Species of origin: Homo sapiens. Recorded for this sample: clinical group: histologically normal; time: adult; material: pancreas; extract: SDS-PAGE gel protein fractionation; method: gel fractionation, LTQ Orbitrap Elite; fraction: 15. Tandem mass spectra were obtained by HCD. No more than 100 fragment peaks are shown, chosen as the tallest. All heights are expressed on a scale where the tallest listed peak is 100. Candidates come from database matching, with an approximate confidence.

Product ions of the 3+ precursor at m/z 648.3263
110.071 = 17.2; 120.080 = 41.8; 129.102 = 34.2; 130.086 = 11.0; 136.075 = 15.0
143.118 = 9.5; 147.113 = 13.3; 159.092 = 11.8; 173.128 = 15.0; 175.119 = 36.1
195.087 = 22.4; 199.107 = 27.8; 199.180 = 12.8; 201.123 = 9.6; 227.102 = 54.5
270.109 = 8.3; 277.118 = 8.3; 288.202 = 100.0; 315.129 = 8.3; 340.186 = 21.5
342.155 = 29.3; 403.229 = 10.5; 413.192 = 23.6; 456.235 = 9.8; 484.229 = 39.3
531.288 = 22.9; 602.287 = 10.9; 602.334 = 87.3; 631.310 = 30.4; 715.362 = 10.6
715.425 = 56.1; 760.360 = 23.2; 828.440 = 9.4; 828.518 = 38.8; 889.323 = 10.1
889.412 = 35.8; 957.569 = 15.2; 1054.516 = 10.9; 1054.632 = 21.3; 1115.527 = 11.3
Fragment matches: {"175.119": "y1+", "288.202": "y2+", "403.229": "y3+", "531.288": "y4+", "195.087": "b2+", "342.155": "b3+", "413.192": "b4+", "484.229": "b5+", "456.235": "a5+", "199.107": "int EP-CO", "227.102": "int EP", "277.118": "int FE", "315.129": "int AQD", "340.186": "int PEL", "110.071": "Imm-H", "120.080": "Imm-F"}
Rank 1: GHFAAFEEPELLAQDIR, 99%
Calculated monoisotopic mass: 1941.9585 Da | Error: -0.7 ppm | Bonds covered: 8 of 16 | From protein: Epoxide hydrolase 1 (EPHX1, P07099) | Organism: Homo sapiens | Order not fixed by the main ion series: G1-H2, F6-A13